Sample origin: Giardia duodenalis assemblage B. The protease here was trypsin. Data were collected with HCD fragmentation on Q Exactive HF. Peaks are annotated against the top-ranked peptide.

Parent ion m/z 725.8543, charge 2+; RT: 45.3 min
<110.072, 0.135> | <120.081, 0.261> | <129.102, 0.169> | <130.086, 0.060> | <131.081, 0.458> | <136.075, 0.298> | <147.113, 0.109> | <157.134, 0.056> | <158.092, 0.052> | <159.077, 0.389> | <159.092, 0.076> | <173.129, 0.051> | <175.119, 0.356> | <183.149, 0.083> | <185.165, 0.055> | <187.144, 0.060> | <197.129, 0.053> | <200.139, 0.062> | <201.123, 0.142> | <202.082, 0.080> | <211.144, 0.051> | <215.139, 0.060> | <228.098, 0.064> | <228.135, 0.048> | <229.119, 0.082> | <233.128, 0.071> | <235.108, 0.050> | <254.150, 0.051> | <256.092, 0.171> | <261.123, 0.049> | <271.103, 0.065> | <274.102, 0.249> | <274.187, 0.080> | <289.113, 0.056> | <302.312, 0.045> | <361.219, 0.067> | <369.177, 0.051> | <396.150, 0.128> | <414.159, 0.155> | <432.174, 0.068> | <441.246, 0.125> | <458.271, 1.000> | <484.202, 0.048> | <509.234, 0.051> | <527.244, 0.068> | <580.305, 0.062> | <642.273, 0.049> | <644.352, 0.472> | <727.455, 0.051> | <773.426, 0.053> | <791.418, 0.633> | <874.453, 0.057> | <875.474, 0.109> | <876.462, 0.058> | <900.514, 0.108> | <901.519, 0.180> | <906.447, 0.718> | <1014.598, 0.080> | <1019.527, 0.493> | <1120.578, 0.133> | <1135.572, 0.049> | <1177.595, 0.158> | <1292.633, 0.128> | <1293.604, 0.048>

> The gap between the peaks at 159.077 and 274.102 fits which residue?
Peak-to-peak difference 115.025; matches aspartate (D), residue mass 115.027.

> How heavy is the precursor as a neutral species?
From (m/z − 1.00728) × 2 we get 1449.694 Da.

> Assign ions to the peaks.
- imm(F), 120.08
- a2+, 131.08
- y1-NH3+, 158.09
- b2+, 159.08
- imm(W), 159.09
- y1+, 175.12
- internal TL-CO, 187.14
- internal TL-H2O, 197.13
- internal LD-CO, 201.12
- internal TL, 215.14
- internal LD, 229.12
- b3-H2O+, 256.09
- b3+, 274.10
- y2+, 274.19
- y3+, 361.22
- b5-H2O+, 414.16
- b5+, 432.17
- y4-NH3+, 441.25
- y4+, 458.27
- b6-H2O+, 527.24
- y10-H2O++, 580.31
- b7-H2O+, 642.27
- y5+, 644.35
- y6+, 791.42
- y7+, 906.45
- y8+, 1019.53
- y9+, 1120.58
- y10+, 1177.60
- y11+, 1292.63

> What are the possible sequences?
1. SADGTLDFWPSVR [0.99]

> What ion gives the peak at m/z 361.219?
The ion y3+ accounts for m/z 361.219: the last 3 residues (SVR), charge 1+.